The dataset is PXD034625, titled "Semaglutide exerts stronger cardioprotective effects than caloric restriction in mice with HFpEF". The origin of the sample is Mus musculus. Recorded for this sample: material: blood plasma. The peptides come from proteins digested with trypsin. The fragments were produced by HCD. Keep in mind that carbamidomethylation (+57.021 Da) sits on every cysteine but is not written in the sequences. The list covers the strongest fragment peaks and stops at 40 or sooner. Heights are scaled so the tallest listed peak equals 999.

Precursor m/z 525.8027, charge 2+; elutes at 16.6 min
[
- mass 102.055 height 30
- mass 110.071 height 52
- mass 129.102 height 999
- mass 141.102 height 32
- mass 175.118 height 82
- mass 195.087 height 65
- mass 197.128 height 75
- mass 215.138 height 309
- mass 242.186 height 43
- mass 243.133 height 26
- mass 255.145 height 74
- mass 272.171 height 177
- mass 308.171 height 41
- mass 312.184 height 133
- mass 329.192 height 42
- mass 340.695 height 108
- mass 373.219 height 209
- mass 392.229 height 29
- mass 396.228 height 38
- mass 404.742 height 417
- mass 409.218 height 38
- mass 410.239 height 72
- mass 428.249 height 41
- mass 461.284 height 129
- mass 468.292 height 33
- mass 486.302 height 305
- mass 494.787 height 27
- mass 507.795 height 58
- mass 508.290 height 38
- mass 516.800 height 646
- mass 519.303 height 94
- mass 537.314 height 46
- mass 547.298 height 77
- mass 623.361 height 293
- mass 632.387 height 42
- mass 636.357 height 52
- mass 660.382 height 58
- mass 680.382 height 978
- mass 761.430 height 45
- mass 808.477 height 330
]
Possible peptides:
1. ELKGHLTPR | highly likely
Modified residues: none | Elemental formula: C46H79N15O13 | Precursor mass error: -7.0 ppm | Explained intensity: 76% | Organism: Mus musculus | Measured neutral mass: 1049.591 Da
Annotated peaks: y1 (175.118), y2 (272.171), y3 (373.219), y4 (486.302), y5 (623.361), y5^2+ (312.184), y6 (680.382), y6^2+ (340.695), y7 (808.477), y7^2+ (404.742), y8^2+ (461.284), b2 (243.133), b4 (428.249), y2-NH3 (255.145), y4-H2O (468.292), y7-NH3^2+ (396.228), b4-H2O (410.239), b5-H2O (547.298), b6-H2O (660.382), b7-H2O (761.430), a1 (102.055), a2 (215.138), prec-H2O^2+ (516.800), GH internal (195.087), LK internal (242.186), GHL internal (308.171), GHLT internal (409.218), H immonium (110.071)